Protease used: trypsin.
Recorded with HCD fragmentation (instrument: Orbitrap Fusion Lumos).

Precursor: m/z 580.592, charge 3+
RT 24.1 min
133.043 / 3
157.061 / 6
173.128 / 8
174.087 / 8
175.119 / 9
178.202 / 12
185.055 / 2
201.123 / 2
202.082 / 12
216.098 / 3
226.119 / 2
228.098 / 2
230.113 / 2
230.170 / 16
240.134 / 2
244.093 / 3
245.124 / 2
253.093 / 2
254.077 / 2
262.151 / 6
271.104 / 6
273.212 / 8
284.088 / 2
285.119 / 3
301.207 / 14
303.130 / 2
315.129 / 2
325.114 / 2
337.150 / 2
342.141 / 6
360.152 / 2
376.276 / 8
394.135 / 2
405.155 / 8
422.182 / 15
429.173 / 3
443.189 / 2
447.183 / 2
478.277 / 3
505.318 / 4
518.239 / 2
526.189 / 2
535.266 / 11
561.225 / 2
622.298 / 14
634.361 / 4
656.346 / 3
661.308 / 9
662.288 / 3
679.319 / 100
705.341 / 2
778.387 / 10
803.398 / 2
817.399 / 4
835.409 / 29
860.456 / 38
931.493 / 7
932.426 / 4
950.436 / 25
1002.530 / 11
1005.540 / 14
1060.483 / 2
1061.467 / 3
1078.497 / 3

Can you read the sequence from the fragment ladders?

Converting the precursor at m/z 580.592 (3+) to neutral mass gives 1738.754 Da.

The y series is read from the C-terminus and starts from water plus a proton (19.018):
y1 175.119: +156.101 = R
y2 262.151: +87.032 = S
y3 422.182: +160.031 = C(+57.02)
y4 535.266: +113.084 = L/I
y5 622.298: +87.032 = S
y6 679.319: +57.021 = G
y7 778.387: +99.068 = V
y8 835.409: +57.022 = G
y9 950.436: +115.027 = D
y10 1078.497: +128.061 = Q
The last y ion falls 661.26 short of MH+, which corresponds to a gap that this step does not resolve

b-ion series, N-terminus onward, starting at 1.007 (a proton):
b2 202.082: +201.075 = possibly N + S
b4 360.152: +158.070 = possibly A + S, or G + T
b5 447.183: +87.031 = S
b6 561.225: +114.042 = N

Joining the ladders at b 561.225 and y 1078.497: 101.05 = T

Reading, N- to C-terminus: [gap 201.075][gap 158.070]SNTQDGVGSLC[Carbamidomethyl]SR (unresolved stretches are given as masses). L = Leu or Ile.

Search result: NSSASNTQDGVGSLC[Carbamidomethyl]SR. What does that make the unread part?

The gap of 201.075 is NS, calculated 201.075.
The gap of 158.070 is SA, calculated 158.069.
Peptide mass: 1738.754 Da (calculated).

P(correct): 99%
Fragment assignments: C(cam) immonium = 133.043 | int. SL-CO = 173.128 | a2 = 174.087 | y1 = 175.119 | b2-NH3 = 185.055 | int. SL = 201.123 | b2 = 202.082 | int. NT = 216.098 | int. TQ = 230.113 | int. QD = 244.093 | y2-NH3 = 245.124 | y2 = 262.151 | b3-H2O = 271.104 | int. SNT-H2O = 285.119 | int. SNT = 303.130 | b4-H2O = 342.141 | b4 = 360.152 | y3-NH3 = 405.155 | y3 = 422.182 | b5-H2O = 429.173 | b5 = 447.183 | y4-NH3 = 518.239 | y4 = 535.266 | b6 = 561.225 | y5 = 622.298 | y6-H2O = 661.308 | y6-NH3 = 662.288 | y6 = 679.319 | y7 = 778.387 | y8-H2O = 817.399 | y8 = 835.409 | y9-H2O = 932.426 | y9 = 950.436 | y10-H2O = 1060.483 | y10 = 1078.497